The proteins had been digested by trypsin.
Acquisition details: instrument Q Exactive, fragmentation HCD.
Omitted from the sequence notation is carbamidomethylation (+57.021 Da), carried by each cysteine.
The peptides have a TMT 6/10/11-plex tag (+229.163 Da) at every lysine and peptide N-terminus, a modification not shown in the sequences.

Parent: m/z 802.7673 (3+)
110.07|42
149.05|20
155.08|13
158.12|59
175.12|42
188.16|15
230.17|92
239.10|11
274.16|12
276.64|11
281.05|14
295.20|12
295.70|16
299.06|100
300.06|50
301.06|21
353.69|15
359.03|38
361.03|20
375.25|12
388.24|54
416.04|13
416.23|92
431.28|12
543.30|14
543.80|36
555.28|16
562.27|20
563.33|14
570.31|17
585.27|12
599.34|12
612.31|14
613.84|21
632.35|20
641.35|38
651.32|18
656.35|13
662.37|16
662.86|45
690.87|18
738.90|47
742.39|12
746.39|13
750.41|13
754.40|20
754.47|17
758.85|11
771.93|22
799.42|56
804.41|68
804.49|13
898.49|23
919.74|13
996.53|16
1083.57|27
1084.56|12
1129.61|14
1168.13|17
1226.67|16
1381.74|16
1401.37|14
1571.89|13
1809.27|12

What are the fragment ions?
y1 +R: 175.12
y3(2+) +GK: 295.20
y9: 1129.61
y10 +P: 1226.67
y10(2+): 613.84
y11(2+) +P: 662.37
y12(2+) +G: 690.87
b2 +GE: 416.23
b4 +PG: 570.31
b5 +A: 641.35
b6 +T: 742.39
b7 +G: 799.42
b8 +V: 898.49
b10 +QG: 1083.57
y13-NH3(2+): 746.39
a2: 388.24
tag ion: 230.17

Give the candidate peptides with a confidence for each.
{"GEPGATGVQGPPGPAGEEGKR": 0.99}

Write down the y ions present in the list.
y1, y3, y9, y10, y11 and y12.

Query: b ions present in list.
b2, b4, b5, b6, b7, b8 and b10.